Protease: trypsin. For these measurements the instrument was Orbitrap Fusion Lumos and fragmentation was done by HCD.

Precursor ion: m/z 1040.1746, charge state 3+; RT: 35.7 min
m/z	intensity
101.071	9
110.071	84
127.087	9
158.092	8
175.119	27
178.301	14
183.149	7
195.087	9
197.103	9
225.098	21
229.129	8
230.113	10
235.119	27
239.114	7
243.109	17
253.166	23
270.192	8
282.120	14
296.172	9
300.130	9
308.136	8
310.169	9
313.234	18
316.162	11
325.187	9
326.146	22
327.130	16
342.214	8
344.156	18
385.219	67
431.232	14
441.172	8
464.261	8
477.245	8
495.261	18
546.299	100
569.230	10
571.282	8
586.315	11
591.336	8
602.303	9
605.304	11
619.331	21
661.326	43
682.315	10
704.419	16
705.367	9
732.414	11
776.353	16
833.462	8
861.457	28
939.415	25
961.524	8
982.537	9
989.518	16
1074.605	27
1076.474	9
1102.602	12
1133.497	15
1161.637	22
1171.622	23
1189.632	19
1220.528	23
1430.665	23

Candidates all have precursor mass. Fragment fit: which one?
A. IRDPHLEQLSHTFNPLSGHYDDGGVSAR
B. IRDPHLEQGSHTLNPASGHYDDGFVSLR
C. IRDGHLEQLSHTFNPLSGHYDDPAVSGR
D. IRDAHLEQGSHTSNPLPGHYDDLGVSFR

A
How many b and y ions does each candidate match? 20 for A, 10 for B, 3 for C and 3 for D.

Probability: 0.99
Matched peaks: 101.071 is imm. Q, 110.071 is imm. H, 127.087 is b2-NH3²⁺, 158.092 is y1-NH3, 175.119 is y1, 195.087 is int GH, 197.103 is int SH-CO, 225.098 is int SH, 229.129 is y2-NH3, 235.119 is int PH, 239.114 is int HT, 253.166 is b2-NH3, 270.192 is b2, 282.120 is int SGH, 308.136 is int SHT-H2O, 310.169 is b5²⁺, 316.162 is y3-NH3, 325.187 is int NPL, 326.146 is int SHT, 385.219 is b3, 431.232 is b7²⁺, 464.261 is b4-H2O, 477.245 is int PHLE, 495.261 is b8²⁺, 546.299 is y6, 586.315 is b10-H2O²⁺, 591.336 is a5, 602.303 is b5-NH3, 605.304 is int PHLEQ, 619.331 is b5, 661.326 is y7, 704.419 is a6, 705.367 is b12-H2O²⁺, 732.414 is b6, 776.353 is y8, 833.462 is a7, 861.457 is b7, 939.415 is y9, 961.524 is a8, 989.518 is b8, 1074.605 is a9, 1076.474 is y10, 1102.602 is b9, 1133.497 is y11, 1161.637 is a10, 1171.622 is b10-H2O, 1189.632 is b10, 1220.528 is y12, 1430.665 is y14